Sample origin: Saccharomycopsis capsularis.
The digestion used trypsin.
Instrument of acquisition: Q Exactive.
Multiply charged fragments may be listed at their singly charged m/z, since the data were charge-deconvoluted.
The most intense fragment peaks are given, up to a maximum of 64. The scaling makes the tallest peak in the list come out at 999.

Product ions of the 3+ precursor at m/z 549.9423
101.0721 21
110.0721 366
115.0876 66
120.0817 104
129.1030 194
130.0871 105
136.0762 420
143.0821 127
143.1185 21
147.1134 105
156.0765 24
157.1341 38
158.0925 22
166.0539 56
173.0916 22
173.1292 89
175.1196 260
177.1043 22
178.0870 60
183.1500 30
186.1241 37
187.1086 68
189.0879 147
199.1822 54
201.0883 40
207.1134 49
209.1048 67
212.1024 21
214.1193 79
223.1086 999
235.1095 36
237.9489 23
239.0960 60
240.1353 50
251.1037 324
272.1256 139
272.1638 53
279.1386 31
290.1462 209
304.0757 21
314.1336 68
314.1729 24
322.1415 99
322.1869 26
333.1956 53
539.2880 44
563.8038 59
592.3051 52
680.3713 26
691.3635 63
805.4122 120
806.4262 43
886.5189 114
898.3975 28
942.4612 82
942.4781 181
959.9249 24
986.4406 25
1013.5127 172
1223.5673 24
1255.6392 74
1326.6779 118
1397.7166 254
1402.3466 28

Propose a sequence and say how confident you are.
SYAAEIAHNVSSKN[Deamidated]R
How sure: 99%

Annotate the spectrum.
a2 (223.1086) | immonium Y (136.0762) | immonium H (110.0721) | b2 (251.1037) | y1 (175.1196) | y13 (1397.7166) | y2 (290.1462) | y8 (942.4781) | y9 (1013.5127) | AAE internal (272.1256) | AA internal (143.0821) | y7 (805.4122) | y12 (1326.6779) | b3 (322.1415) | NV internal (214.1193) | y11 (1255.6392) | VS internal (187.1086) | AH internal (209.1048) | AA-28 internal (115.0876) | y10^2 (563.8038) | y5 (592.3051) | YA-28 internal (207.1134) | AE internal (201.0883) | NV-28 internal (186.1241) | YA internal (235.1095) | IAH internal (322.1869) | AEI internal (314.1729) | AE-28 internal (173.0916) | y1-17 (158.0925)

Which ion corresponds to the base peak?
m/z 223.1086 = a2; the first 2 residues (SY), charge 1+, minus CO.

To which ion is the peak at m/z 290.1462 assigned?
m/z 290.1462 represents y2, namely the last 2 residues (NR), charge 1+.

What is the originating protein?
Ribosomal 60S subunit protein L32 (DASC09_011300, A0AAV5QFT0, Saccharomycopsis crataegensis), residues 92 to 106.

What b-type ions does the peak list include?
b2 and b3.